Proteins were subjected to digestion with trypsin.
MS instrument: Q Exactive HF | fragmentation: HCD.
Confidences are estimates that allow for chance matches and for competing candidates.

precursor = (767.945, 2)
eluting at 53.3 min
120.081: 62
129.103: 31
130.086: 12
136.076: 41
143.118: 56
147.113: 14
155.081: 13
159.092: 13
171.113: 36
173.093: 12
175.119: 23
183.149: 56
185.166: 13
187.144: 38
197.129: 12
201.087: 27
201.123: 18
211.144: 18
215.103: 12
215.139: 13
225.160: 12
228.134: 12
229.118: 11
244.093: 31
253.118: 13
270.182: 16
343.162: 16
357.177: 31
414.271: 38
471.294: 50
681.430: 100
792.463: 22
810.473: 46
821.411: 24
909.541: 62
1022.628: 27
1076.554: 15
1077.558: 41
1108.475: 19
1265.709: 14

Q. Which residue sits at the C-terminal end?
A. K, lysine.

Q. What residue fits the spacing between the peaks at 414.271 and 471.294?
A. A residue mass of 57.021, that of glycine (G), matches the observed gap of 57.023.

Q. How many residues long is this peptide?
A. 15 residues.

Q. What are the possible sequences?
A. GLVDQLVEPLGPGIK
Estimated confidence: very strong, 99%

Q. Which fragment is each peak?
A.
681.430: y7
909.541: y9
183.149: internal PL-CO
143.118: a2
471.294: y5
810.473: y8
414.271: y4
171.113: b2
244.093: internal DQ
129.103: y1-H2O
357.177: internal DQL
1022.628: y10
792.463: y8-H2O
211.144: internal PL
201.123: internal VE-CO
270.182: b3
343.162: internal VDQ
1265.709: y12
147.113: y1
155.081: internal GP
130.086: y1-NH3
215.103: internal VD
229.118: internal VE

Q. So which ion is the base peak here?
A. At m/z 681.430 the ion is y7, which denotes the last 7 residues (PLGPGIK), charge 1+.

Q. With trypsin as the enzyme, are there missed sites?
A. Missed cleavages: none.